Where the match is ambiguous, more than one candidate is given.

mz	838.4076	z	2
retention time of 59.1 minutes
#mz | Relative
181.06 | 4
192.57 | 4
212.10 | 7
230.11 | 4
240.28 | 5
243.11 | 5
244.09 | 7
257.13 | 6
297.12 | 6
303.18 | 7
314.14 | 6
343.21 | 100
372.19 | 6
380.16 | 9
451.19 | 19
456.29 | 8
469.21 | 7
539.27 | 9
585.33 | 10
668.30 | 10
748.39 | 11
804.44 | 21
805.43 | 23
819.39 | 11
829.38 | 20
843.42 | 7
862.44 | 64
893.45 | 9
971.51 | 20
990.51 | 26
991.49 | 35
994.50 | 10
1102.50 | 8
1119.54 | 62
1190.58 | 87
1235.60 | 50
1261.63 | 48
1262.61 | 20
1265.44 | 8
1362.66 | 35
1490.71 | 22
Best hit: GQGATAAQ(deam)QGGYEIPAR (65%); or GQGATAAQQ(deam)GGYEIPAR (30%)
Same sequence; the site is what is uncertain.
Measured neutral mass: 1674.801 Da
Annotated peaks (best match): 343.21 is y3+ +PAR; 456.29 is y4+ +I; 585.33 is y5+ +E; 748.39 is y6+ +Y; 805.43 is y7+ +G; 862.44 is y8+ +G; 990.51 is y9+ +Q; 1119.54 is y10+ +Q(deam); 1190.58 is y11+ +A; 1261.63 is y12+ +A; 1362.66 is y13+ +T; 1490.71 is y15+ +GA; 243.11 is b3+ +GQG; 314.14 is b4+ +A; 1102.50 is y10-NH3+; 297.12 is b4-NH3+; 469.21 is b6-NH3+; 539.27 is b7-H2O+; 668.30 is b8-H2O+; 212.10 is int(GAT-H2O); 230.11 is int(GAT); 257.13 is int(QGA)

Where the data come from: The sample derives from Homo sapiens. Experimental condition: run type: fraction series; material: cell lysate tryptic digest; method: 2D SCX-RP UHPLC-MS/MS, long gradients; fraction: SCX 10 mM salt step. Proteins were cut into peptides with trypsin. The fragmentation method was HCD.